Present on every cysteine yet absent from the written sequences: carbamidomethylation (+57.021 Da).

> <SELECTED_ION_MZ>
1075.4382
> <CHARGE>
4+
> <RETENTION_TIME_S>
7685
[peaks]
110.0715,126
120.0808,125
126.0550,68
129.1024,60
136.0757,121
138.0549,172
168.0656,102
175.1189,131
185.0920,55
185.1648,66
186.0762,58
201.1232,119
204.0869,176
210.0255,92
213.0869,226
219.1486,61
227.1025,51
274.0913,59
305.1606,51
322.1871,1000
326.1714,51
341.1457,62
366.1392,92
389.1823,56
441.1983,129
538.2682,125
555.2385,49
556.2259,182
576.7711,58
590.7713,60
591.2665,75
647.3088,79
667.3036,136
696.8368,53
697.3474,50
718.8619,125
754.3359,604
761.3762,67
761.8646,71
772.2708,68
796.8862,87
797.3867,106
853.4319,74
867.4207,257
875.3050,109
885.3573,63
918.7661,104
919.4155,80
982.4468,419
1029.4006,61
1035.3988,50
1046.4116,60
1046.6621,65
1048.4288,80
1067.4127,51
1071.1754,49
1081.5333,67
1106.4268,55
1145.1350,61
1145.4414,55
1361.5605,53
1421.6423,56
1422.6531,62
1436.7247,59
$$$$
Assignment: SDGDGRGDACKDDFDHDSVPDIDDICPENVDISETDFR
ID confidence: probable, 90%
Chemical formula: C174H260N50O74S2
Theoretical neutral mass: 4297.7560 Da
Explained intensity: 54%
Protein's organism: Homo sapiens
Neutral mass: 4297.724 Da
Order not fixed by the main ion series: S1-C26, P27-E28, N29-V30, E34-D36
Interpreted peaks:
- 110.0715: imm. H
- 120.0808: imm. F
- 175.1189: y1
- 185.0920: PD-CO internal
- 201.1232: IS internal
- 213.0869: PD internal
- 227.1025: PE internal
- 305.1606: y2-NH3
- 322.1871: y2
- 326.1714: PDI internal
- 341.1457: PEN internal
- 441.1983: PDID internal
- 555.2385: PENVD internal
- 556.2259: PDIDD internal
- 667.3036: y5
- 754.3359: y6
- 867.4207: y7
- 982.4468: y8
- 1035.3988: b28+++
- 1421.6423: y12
- 1422.6531: y12 M+1

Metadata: The biological material was derived from Homo sapiens. Fragmentation used: HCD.